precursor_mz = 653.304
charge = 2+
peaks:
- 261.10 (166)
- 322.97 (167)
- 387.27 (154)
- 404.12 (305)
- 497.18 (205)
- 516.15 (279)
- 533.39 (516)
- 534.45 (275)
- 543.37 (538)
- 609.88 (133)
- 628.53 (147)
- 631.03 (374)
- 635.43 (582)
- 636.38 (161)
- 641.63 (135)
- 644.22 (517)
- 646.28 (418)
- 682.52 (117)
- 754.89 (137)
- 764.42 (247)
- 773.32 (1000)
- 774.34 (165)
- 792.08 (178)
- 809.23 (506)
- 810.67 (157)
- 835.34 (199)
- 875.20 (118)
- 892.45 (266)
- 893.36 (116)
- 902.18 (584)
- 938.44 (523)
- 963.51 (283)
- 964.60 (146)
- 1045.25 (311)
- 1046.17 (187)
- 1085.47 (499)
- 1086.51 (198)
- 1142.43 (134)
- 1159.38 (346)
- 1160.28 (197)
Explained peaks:
- 261.10: y2 +NK
- 404.12: y3 +E(+14.02)
- 533.39: y4 +E
- 646.28: y5 +I
- 809.23: y6 +Y
- 938.44: y7 +E
- 1085.47: y8 +F
- 543.37: y8^2
- 497.18: b4
- 773.32: b6 +YI
- 1159.38: b9 +EE(+14.02)N
- 516.15: y4-NH3
- 1142.43: b9-NH3
- 644.22: prec-H2O^2
- 774.34: b6 iso1
- 1086.51: y8 iso1
- 1160.28: b9 iso1
Candidates, best first:
- GYFEYIEE(+14.02)NK | 0.85
Theoretical neutral mass: 1304.5925 Da; Intensity explained: 56%; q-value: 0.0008; From protein: Heterogeneous nuclear ribonucleoprotein U (HNRNPU, Q00839); Location: 256-265; Species: Homo sapiens; Residues the ladder does not order: G1-Y2

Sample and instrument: Taxon: Homo sapiens. Experimental condition: strain: MCF-7; material: cells; extract: immunoprecipitate, in-gel trypsin digest. The sample was digested using trypsin. Fragments were measured at unit resolution, so match them within 0.5 m/z.